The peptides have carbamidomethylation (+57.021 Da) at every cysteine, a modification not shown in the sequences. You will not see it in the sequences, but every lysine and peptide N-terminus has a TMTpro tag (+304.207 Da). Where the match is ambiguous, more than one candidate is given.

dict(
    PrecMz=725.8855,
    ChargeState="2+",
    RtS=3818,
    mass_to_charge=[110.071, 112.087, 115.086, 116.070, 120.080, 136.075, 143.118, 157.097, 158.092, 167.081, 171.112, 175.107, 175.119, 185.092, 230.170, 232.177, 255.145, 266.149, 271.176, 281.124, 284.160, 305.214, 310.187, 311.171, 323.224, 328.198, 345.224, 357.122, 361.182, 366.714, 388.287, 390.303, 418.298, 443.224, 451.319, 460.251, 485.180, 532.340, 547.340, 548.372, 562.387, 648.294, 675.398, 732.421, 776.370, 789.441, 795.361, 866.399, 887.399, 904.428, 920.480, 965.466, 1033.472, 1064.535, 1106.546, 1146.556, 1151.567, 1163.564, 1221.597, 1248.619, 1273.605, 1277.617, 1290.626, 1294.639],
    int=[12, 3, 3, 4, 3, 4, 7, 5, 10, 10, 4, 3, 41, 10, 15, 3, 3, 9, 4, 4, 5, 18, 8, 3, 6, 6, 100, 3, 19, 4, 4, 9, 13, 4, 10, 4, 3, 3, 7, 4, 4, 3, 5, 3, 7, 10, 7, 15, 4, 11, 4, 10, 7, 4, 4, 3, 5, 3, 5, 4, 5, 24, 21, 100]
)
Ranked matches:
* LEQGGMADGLR 99%
Mods: only the fixed ones
Formula: C54[13C]7H104N16[15N]2O20S
Precursor mass error: -0.4 ppm
Matched intensity: 45%
Bond coverage: 10 of 10
Neutral mass: 1449.756 Da
Matched peaks:
175.119	y1
345.224	y3
460.251	y4
266.149	y5^2
776.370	y8
904.428	y9
1033.472	y10
418.298	b1
547.340	b2
675.398	b3
732.421	b4
789.441	b5
920.480	b6
1106.546	b8
1163.564	b9
158.092	y1-NH3
271.176	y2-NH3
328.198	y3-NH3
443.224	y4-NH3
887.399	y9-NH3
390.303	a1
143.118	int. GL-CO
171.112	int. GL
112.087	imm R-NH3
305.214	intact tag

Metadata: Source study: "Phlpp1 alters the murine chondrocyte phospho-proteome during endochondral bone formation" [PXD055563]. Derived from Mus musculus. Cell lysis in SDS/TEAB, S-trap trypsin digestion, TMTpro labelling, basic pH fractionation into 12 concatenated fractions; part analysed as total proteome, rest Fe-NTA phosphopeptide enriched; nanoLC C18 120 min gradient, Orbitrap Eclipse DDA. The sample: material: chondrocytes; extract: total protein (unenriched); fraction: 09. Protease for the digest: trypsin.